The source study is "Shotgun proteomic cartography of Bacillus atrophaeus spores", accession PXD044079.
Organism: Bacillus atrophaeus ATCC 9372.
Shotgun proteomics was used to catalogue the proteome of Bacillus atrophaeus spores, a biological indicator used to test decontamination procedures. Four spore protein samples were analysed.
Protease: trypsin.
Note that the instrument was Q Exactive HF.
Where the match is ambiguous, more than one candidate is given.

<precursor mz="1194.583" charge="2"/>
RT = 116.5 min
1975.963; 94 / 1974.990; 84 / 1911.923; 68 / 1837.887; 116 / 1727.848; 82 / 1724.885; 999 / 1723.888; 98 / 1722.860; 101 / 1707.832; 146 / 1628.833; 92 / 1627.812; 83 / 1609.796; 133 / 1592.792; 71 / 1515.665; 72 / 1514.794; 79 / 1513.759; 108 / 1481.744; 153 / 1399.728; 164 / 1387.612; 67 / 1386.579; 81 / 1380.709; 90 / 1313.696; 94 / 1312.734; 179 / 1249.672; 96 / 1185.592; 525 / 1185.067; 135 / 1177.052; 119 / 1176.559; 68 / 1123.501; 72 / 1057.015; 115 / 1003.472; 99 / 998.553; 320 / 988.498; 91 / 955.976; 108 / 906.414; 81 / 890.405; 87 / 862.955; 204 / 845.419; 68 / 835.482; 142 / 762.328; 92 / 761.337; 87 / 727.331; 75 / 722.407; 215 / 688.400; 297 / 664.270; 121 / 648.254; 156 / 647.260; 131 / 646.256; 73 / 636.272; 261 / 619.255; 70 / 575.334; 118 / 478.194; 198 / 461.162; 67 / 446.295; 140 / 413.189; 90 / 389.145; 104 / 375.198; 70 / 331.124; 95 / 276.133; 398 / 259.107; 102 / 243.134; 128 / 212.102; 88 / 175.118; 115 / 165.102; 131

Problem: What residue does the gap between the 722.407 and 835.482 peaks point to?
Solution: The gap amounts to 113.075; the matching residue is leucine or isoleucine (L/I) at residue mass 113.084.

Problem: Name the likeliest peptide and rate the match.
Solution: FQSDWPNNSSQVYLFESLVK (prob. 99%)

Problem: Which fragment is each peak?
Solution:
int PN: 212.102
b2-NH3: 259.107
b2: 276.133
int QSD: 331.124
int SDW: 389.145
y4: 446.295
b4-NH3: 461.162
b4: 478.194
y5: 575.334
a5: 636.272
b5-H2O: 646.256
b5: 664.270
y6: 722.407
b6: 761.337
y7: 835.482
y15^2: 862.955
y16^2: 955.976
y8: 998.553
y18^2: 1057.015
prec-H2O^2: 1185.592
y11: 1312.734
y12: 1399.728
y14-H2O: 1609.796
y14: 1627.812
y15-NH3: 1707.832
y15: 1724.885

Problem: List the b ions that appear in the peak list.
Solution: b2, b4, b5 and b6.

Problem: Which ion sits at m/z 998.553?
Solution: The signal at m/z 998.553 corresponds to y8, namely the last 8 residues (YLFESLVK), charge 1+.